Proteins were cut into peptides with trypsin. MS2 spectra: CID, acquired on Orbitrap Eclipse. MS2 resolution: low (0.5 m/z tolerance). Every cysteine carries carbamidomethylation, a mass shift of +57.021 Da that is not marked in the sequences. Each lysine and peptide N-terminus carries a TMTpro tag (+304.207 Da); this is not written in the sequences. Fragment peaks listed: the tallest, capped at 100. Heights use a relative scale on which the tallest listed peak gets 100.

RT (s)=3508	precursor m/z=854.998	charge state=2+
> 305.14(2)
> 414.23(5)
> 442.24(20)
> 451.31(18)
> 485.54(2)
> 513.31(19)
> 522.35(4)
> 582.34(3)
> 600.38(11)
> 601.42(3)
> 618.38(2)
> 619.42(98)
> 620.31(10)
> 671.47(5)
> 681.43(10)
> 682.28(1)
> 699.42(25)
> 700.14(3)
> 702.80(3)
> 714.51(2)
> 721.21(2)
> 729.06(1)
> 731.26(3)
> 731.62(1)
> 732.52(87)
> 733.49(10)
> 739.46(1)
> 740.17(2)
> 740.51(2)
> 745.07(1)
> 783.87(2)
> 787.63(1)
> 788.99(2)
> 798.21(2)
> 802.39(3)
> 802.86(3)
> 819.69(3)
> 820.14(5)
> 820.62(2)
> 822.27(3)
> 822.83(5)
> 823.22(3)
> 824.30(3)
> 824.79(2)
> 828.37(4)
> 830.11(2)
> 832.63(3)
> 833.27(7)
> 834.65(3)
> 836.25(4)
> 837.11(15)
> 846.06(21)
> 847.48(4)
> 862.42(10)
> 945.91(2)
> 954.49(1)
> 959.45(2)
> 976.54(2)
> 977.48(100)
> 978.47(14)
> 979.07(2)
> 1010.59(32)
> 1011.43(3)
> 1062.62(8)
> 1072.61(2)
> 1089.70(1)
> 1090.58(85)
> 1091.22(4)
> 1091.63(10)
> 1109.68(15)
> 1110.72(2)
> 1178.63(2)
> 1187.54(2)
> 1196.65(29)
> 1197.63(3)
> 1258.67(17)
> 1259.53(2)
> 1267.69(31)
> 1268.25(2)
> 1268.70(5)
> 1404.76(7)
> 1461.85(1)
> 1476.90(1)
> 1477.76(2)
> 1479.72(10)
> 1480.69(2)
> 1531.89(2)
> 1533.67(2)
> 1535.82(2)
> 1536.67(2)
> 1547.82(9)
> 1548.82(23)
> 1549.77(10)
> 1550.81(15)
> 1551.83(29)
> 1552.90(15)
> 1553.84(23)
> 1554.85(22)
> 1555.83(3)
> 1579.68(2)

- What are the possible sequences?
  1. HASVYDLPAK - 99%

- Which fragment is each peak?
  {"414.23": "a1", "442.24": "b1", "451.31": "y1", "513.31": "b2", "522.35": "y2", "582.34": "b3-H2O", "600.38": "b3", "619.42": "y3", "620.31": "y3 13C", "671.47": "a4", "681.43": "b4-H2O", "682.28": "b4-H2O 13C", "699.42": "b4", "732.52": "y4", "733.49": "y4 13C", "846.06": "p-H2O++", "847.48": "y5", "862.42": "b5", "959.45": "b6-H2O", "977.48": "b6", "978.47": "b6 13C", "1010.59": "y6", "1011.43": "y6 13C", "1062.62": "a7", "1072.61": "b7-H2O", "1090.58": "b7", "1109.68": "y7", "1110.72": "y7 13C", "1178.63": "y8-H2O", "1196.65": "y8", "1197.63": "y8 13C", "1258.67": "b9", "1259.53": "b9 13C", "1267.69": "y9"}

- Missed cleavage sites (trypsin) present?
  Missed cleavages: none.

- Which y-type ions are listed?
  y1, y2, y3, y4, y5, y6, y7, y8 and y9.

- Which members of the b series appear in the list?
  b1, b2, b3, b4, b5, b6, b7 and b9.